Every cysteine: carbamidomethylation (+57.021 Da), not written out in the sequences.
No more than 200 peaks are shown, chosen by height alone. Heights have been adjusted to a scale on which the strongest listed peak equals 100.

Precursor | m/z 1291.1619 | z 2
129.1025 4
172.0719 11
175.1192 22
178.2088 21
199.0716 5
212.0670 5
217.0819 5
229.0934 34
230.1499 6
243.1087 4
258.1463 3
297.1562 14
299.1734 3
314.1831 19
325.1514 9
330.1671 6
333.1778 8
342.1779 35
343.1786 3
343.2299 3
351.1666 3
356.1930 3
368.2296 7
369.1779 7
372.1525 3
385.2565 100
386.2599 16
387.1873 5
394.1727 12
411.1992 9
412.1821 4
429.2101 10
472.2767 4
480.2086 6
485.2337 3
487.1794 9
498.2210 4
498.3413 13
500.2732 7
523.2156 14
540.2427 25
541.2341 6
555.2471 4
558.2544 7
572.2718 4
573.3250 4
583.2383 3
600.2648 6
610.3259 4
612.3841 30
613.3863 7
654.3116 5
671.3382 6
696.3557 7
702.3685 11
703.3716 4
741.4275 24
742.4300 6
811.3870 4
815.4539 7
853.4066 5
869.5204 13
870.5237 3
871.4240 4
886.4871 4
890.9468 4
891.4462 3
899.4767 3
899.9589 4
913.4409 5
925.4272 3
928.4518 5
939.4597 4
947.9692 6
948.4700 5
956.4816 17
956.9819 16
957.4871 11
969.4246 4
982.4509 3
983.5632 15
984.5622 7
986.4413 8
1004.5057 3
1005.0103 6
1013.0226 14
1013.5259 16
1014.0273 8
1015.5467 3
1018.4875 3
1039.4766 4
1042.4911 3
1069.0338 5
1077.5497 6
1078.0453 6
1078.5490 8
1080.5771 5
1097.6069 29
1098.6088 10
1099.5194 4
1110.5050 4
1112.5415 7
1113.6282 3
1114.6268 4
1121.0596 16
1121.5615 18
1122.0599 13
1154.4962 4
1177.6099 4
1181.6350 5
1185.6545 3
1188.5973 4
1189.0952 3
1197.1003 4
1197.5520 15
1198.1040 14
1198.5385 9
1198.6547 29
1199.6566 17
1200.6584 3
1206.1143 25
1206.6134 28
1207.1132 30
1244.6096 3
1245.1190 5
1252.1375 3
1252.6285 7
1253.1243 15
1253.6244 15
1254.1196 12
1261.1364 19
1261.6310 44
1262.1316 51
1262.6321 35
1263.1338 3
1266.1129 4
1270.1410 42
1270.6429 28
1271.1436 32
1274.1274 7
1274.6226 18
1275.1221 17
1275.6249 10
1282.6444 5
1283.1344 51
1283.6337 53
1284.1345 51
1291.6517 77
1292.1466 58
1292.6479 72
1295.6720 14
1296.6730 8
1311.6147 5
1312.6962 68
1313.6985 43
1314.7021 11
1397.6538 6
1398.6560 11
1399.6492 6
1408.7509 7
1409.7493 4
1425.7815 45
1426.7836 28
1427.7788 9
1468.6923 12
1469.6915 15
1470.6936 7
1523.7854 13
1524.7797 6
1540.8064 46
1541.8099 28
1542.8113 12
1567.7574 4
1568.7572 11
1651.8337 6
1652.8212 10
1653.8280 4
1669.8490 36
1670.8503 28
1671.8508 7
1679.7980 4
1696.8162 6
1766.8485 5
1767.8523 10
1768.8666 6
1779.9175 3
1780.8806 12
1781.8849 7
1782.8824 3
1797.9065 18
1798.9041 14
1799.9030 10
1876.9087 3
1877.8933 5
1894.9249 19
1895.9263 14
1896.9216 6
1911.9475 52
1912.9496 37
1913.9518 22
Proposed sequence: (ac)-QGLSEINQEDINTNNKENIPIR
Probability correct: 0.90
Modified residues: acetylation on the N-terminus; Formula: C107H177N33O41; Precursor mass error: +12.1 ppm; Matched intensity: 51%; Backbone bonds with an ion: 20 of 21; Residues the ladder does not order: P20-I21
Fragment matches:
mz,ion
175.1192,y1
385.2565,y3
498.3413,y4
612.3841,y5
741.4275,y6
869.5204,y7
983.5632,y8
1097.6069,y9
1198.6547,y10
1312.6962,y11
1425.7815,y12
1540.8064,y13
1669.8490,y14
1797.9065,y15
1911.9475,y16
956.4816,y16(2+)
1013.0226,y17(2+)
1077.5497,y18(2+)
1121.0596,y19(2+)
1177.6099,y20(2+)
1206.1143,y21(2+)
368.2296,y3-NH3
1080.5771,y9-NH3
1181.6350,y10-NH3
1295.6720,y11-NH3
1408.7509,y12-NH3
1523.7854,y13-NH3
1651.8337,y14-H2O
1652.8212,y14-NH3
1780.8806,y15-NH3
890.9468,y15-NH3(2+)
1894.9249,y16-NH3
947.9692,y16-NH3(2+)
1004.5057,y17-NH3(2+)
1069.0338,y18-NH3(2+)
1112.5415,y19-NH3(2+)
1197.1003,y21-H2O(2+)
1282.6444,p-NH3(2+)
199.0716,int SE-H2O
217.0819,int SE
229.0934,int NN
230.1499,int KE-CO
243.1087,int NQ
258.1463,int KE
330.1671,int LSE
356.1930,int INQ
372.1525,int NQE
387.1873,int GLSE
485.2337,int EINQ
487.1794,int NQED
386.2599,y3 13C
613.3863,y5 13C
742.4300,y6 13C
870.5237,y7 13C
891.4462,y15-NH3(2+) 13C
948.4700,y16-NH3(2+) 13C
956.9819,y16(2+) 13C
957.4871,y16(2+) 13C2
984.5622,y8 13C
1005.0103,y17-NH3(2+) 13C
1013.5259,y17(2+) 13C
1014.0273,y17(2+) 13C2
1078.0453,y18(2+) 13C
1078.5490,y18(2+) 13C2
1098.6088,y9 13C
1121.5615,y19(2+) 13C
1122.0599,y19(2+) 13C2
1199.6566,y10 13C
1200.6584,y10 13C2
1206.6134,y21(2+) 13C
1207.1132,y21(2+) 13C2
1296.6730,y11-NH3 13C
1313.6985,y11 13C
1314.7021,y11 13C2
1409.7493,y12-NH3 13C
1426.7836,y12 13C
1427.7788,y12 13C2
1524.7797,y13-NH3 13C
1541.8099,y13 13C
1542.8113,y13 13C2
1653.8280,y14-NH3 13C
1670.8503,y14 13C
1671.8508,y14 13C2
1781.8849,y15-NH3 13C
1782.8824,y15-NH3 13C2
1798.9041,y15 13C
1799.9030,y15 13C2
1895.9263,y16-NH3 13C
1896.9216,y16-NH3 13C2
1912.9496,y16 13C
1913.9518,y16 13C2

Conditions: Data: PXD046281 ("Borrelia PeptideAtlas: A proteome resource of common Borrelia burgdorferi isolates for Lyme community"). The sample was sourced from Borreliella burgdorferi. Experimental condition: run type: fraction series; strain: B31-5A4; extract: total proteome, high pH reversed-phase fractionation; fraction: fraction 10.